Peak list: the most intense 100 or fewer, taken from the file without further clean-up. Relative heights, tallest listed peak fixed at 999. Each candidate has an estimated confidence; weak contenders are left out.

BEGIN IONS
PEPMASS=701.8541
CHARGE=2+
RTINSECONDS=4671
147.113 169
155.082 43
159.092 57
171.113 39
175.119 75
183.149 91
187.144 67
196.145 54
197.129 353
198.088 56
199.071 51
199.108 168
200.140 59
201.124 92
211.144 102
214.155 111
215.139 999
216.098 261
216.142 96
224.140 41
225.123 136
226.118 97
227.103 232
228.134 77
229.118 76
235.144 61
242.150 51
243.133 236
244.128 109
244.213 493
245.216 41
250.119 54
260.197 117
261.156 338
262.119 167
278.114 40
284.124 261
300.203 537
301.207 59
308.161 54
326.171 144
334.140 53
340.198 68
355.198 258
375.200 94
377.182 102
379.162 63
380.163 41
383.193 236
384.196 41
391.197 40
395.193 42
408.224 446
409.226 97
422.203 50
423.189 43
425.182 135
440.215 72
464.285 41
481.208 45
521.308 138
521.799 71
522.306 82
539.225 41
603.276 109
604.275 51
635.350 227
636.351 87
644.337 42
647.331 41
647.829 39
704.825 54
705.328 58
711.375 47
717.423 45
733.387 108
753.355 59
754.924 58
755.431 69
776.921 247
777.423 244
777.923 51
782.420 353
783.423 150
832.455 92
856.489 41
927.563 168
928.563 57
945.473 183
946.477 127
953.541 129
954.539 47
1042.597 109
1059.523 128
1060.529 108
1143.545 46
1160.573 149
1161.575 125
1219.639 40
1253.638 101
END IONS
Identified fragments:
ion	m/z
y1	147.113
a2	215.139
a2 iso1	216.142
b2-H2O	225.123
b2	243.133
y2-NH3	244.128
y2	261.156
b3-H2O	326.171
int(FNI)	375.200
int(TNY)	379.162
y3-NH3	391.197
y3	408.224
y3 iso1	409.226
int(NYF)	425.182
b4-H2O	440.215
y4	521.308
int(NYFN)	539.225
b5-H2O	603.276
b5-H2O iso1	604.275
y5	635.350
y5 iso1	636.351
y6	782.420
y6 iso1	783.423
y8	1059.523
y8 iso1	1060.529
y9-NH3	1143.545
y9	1160.573
y9 iso1	1161.575
Likeliest peptide: ELTNYFNIFNK (prob. 99%)
Elemental formula: C66H95N15O19 | Mass error: +0.6 ppm | Bonds covered: 8 of 10 | Protein: Nucleolar complex protein 2 homolog, putative (EHI_105790, C4M9H6) | Taxon: Entamoeba histolytica | Neutral mass: 1401.694 Da

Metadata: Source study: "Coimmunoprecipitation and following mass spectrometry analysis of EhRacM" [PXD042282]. Sample from Entamoeba histolytica HM-1:IMSS. Sample details: strain: HM-1:IMSS; material: trophozoites; genotype: HA-EhRacM overexpression; treatment: DSP crosslinking; medium: BIS medium; extract: anti-HA co-immunoprecipitation eluate. Proteolysis: trypsin. Spectra from Orbitrap Fusion Lumos.